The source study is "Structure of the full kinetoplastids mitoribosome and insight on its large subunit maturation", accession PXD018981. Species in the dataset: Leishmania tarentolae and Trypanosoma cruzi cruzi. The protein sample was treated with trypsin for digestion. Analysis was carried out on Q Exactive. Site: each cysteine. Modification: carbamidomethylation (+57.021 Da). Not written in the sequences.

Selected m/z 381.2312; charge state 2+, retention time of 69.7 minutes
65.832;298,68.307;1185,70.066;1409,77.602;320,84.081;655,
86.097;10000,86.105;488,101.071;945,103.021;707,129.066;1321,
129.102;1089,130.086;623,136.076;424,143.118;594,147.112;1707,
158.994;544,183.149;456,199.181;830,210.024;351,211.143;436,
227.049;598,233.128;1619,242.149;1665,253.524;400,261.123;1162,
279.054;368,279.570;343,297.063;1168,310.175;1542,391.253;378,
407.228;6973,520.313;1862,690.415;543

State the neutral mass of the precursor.
From (m/z − 1.00728) × 2 we get 760.448 Da.

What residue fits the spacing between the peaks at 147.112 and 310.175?
The peaks are 163.063 apart, matching tyrosine (Y) with residue mass 163.063.

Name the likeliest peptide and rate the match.
1. AGLLPYK: 0.99

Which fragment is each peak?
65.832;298 ?,68.307;1185 ?,70.066;1409 imm(P),77.602;320 ?,84.081;655 imm(K-NH3),
86.097;10000 imm(L/I),86.105;488 ?,101.071;945 a2,103.021;707 ?,129.066;1321 b2,
129.102;1089 y1-H2O,130.086;623 y1-NH3,136.076;424 imm(Y),143.118;594 ?,147.112;1707 y1,
158.994;544 ?,183.149;456 int(LP-CO),199.181;830 ?,210.024;351 ?,211.143;436 int(LP),
227.049;598 ?,233.128;1619 int(PY-CO),242.149;1665 b3,253.524;400 ?,261.123;1162 int(PY),
279.054;368 ?,279.570;343 ?,297.063;1168 ?,310.175;1542 y2,391.253;378 ?,
407.228;6973 y3,520.313;1862 y4,690.415;543 y6